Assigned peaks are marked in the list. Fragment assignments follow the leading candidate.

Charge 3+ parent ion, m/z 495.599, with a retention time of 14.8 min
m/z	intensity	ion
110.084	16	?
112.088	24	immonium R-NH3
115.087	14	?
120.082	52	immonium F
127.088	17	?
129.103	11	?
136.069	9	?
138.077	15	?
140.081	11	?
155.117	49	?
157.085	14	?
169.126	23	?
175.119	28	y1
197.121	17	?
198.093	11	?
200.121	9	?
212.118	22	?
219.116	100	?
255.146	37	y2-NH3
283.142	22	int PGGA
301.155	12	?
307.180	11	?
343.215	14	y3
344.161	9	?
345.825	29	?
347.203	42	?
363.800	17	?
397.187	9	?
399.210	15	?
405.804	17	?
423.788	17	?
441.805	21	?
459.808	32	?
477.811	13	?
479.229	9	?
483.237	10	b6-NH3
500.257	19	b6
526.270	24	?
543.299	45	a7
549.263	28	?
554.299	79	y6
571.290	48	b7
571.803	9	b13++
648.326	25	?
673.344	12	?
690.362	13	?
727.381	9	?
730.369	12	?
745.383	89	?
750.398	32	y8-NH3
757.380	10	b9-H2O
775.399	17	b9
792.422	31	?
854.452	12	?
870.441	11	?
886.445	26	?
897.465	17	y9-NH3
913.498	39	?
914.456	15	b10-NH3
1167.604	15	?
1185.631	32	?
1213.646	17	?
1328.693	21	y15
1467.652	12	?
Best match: RGGTAGAFGRPGGAPR (0.90)
Formula: C62H101N25O18
Bonds covered: 7 of 15
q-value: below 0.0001
From protein: Translation initiation factor IF-2 (infB, Q8NP40)
Location: 362-377
Order not fixed by the main ion series: G2-G6, F8-G9, P11-G13, A14-P15

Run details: organism=Corynebacterium glutamicum ATCC 13032. Recorded for this sample: strain: ATCC 13032; genotype: wild type; material: cells; medium: glucose minimal medium; time: late exponential phase; treatment: regular iron; dose: 36 µM iron. The proteins underwent trypsin digestion. For these measurements the instrument was TripleTOF 6600.